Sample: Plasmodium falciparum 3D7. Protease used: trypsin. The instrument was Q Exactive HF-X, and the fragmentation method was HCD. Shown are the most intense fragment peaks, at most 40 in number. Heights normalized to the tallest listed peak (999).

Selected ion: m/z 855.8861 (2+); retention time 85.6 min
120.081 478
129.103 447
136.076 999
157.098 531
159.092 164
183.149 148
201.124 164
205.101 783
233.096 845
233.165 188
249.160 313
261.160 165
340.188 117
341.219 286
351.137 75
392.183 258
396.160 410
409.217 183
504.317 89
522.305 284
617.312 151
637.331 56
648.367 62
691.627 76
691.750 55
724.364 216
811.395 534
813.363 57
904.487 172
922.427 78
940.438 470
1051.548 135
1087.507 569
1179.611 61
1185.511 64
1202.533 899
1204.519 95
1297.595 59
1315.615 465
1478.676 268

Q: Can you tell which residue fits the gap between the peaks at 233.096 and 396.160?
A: Spacing 163.064 -> tyrosine (Y), residue mass 163.063.

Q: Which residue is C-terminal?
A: Arginine, R.

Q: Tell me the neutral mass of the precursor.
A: M = (m/z − 1.00728) × 2 = 1709.758 Da.

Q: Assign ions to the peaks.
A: 409.217 = y3, 522.305 = y4, 637.331 = y5, 724.364 = y6, 811.395 = y7, 940.438 = y8, 1087.507 = y9, 1202.533 = y10, 1315.615 = y11, 1478.676 = y12, 233.096 = b2, 396.160 = b3, 922.427 = y8-H2O, 1185.511 = y10-NH3, 205.101 = a2, 233.165 = int. IF-CO, 261.160 = int. IF, 392.183 = int. YLD, 120.081 = immonium F, 136.076 = immonium Y

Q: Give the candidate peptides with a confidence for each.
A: TMYLDFESSDIFSR
Reliability: 0.99

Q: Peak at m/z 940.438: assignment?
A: m/z 940.438 is labelled y8, which refers to the last 8 residues (ESSDIFSR), charge 1+.

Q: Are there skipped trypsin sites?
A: Missed cleavages: none.

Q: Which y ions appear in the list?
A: y3, y4, y5, y6, y7, y8, y9, y10, y11 and y12.

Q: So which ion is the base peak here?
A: The m/z 136.076 peak is immonium Y, meaning the immonium ion of tyrosine.